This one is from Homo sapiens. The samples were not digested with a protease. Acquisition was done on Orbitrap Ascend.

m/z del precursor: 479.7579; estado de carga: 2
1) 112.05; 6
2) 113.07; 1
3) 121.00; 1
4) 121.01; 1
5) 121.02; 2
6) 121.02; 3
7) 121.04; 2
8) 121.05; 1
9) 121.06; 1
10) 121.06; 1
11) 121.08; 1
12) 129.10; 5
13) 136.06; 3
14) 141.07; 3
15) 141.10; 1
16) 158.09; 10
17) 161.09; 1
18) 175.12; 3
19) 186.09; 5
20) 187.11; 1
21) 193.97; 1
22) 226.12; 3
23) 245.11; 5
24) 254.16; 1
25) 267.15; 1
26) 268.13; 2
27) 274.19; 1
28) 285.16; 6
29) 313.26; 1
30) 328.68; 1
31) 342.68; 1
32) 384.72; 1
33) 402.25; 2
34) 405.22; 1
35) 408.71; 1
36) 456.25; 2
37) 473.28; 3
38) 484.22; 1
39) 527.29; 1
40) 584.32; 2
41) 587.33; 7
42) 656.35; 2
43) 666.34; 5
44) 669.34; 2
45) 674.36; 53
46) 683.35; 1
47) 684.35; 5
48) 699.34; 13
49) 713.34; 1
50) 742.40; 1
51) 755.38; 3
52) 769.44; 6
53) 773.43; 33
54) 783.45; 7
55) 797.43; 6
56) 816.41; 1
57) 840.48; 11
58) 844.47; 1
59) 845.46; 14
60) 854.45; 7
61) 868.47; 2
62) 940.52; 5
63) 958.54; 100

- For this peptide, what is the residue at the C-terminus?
  The residue is arginine (R).

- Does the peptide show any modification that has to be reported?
  No.

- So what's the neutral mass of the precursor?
  Neutral mass = 2 × (m/z − 1.00728) = 957.501 Da.

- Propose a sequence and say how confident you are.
  NAVSNAQVR (prob. 99%)

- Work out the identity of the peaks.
  a2 (158.09); y1 (175.12); b2 (186.09); b3-H2O (267.15); b3-NH3 (268.13); y2 (274.19); b3 (285.16); y6-H2O++ (328.68); y3 (402.25); y4-NH3 (456.25); y4 (473.28); y5 (587.33); y6-H2O (656.35); y6 (674.36); y7 (773.43)